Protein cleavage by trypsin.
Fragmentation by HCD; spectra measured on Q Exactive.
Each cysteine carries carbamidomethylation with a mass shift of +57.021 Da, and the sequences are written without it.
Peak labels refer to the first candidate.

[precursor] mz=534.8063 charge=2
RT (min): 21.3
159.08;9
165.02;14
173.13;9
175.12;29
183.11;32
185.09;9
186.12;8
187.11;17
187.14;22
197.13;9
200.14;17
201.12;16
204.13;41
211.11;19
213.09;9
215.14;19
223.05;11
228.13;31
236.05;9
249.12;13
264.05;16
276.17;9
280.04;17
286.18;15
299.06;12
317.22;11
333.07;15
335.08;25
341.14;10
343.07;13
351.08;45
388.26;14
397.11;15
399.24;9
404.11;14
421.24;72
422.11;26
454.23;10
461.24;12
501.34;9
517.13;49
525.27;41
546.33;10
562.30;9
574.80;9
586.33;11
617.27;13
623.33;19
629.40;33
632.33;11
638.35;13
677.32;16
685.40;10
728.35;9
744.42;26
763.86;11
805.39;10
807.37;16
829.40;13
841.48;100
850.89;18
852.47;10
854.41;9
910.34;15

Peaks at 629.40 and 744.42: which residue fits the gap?
The separation is 115.02, consistent with aspartate (D) at residue mass 115.03.

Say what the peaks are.
204.13 is y2, 317.22 is y3, 388.26 is y4, 501.34 is y5, 629.40 is y7, 744.42 is y8, 841.48 is y9, 421.24 is y9²⁺, 228.13 is b2, 186.12 is y2-H2O, 187.11 is y2-NH3, 211.11 is b2-NH3, 200.14 is a2, 341.14 is int PDGA, 454.23 is int PDGAL, 525.27 is int PDGALA

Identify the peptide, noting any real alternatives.
INPDGALAIGK
ID confidence: 99%